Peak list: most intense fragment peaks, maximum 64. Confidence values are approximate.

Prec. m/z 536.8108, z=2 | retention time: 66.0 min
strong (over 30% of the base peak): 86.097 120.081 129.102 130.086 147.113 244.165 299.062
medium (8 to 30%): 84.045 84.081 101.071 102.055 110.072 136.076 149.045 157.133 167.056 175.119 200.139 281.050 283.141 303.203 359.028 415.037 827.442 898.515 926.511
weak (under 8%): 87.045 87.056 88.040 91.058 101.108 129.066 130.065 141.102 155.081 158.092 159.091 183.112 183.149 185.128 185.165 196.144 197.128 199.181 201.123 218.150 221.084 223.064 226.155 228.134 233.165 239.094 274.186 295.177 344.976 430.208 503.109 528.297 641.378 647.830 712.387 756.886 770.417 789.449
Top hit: (pyro)-QLFRIEGVK, 99%
Modified residues: cyclisation to pyroglutamate on the N-terminus; Formula: C50H81N13O13; Precursor error: -0.6 ppm; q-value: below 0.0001; Source protein: NFU1 iron-sulfur cluster scaffold homolog, mitochondrial (NFU1, Q9UMS0); Organism: Homo sapiens; Neutral mass: 1071.607 Da
Fragment assignments: 147.113 (y1), 303.203 (y3), 528.297 (b4), 641.378 (b5), 770.417 (b6), 827.442 (b7), 926.511 (b8), 129.102 (y1-18), 130.086 (y1-17), 84.045 (a1), 197.128 (a2), 898.515 (a8), 84.081 (immonium K-17), 86.097 (immonium L/I), 101.071 (immonium Q), 101.108 (immonium K), 102.055 (immonium E), 120.081 (immonium F)

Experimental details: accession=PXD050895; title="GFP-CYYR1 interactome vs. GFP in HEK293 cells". Species sampled: Homo sapiens. The study asks which proteins interact with the previously uncharacterised protein CYYR1. HEK293 cells were transfected with GFP-CYYR1 or GFP alone, and lysates were purified on GFP-Trap resin and compared by label-free quantitative proteomics, with five biological replicates per condition. Sample details: strain: HEK293; material: cell lysate; extract: GFP-Trap affinity pull-down. Proteins were subjected to digestion with trypsin. MS2 spectra: HCD, acquired on Q Exactive HF-X.